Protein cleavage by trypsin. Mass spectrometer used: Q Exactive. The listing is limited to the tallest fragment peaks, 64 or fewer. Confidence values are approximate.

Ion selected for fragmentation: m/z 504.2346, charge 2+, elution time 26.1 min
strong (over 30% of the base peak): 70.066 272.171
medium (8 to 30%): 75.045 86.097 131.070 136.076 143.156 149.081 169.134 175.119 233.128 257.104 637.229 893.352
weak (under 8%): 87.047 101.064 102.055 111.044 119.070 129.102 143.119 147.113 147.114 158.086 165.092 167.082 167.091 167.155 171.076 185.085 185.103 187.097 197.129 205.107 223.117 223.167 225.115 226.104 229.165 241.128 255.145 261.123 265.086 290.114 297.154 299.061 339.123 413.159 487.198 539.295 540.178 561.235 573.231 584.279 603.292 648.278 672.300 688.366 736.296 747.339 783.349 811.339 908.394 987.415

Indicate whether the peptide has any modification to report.
Yes. To report: oxidation on M6.

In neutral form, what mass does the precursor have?
With 1.00728 as the proton mass, (m/z − 1.00728) × 2 = 1006.455 Da.

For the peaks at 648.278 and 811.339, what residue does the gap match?
The residue mass of tyrosine (Y) is 163.063, which matches the gap of 163.061.

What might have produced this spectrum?
#1 VPYGGM(ox)DPR, confident, 99%

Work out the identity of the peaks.
272.171 y(2)
70.066 immonium P
175.119 y(1)
136.076 immonium Y
233.128 internal PY-CO
637.229 internal PYGGM(ox)D
169.134 a(2)
648.278 y(6)
197.129 b(2)
811.339 y(7)
747.339 y(7)-CH4SO
672.300 b(7)-CH4SO
261.123 internal PY
255.145 y(2)-NH3
584.279 y(6)-CH4SO
908.394 y(8)
736.296 b(7)

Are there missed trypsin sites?
Missed cleavages: none.

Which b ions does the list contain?
b2 and b7.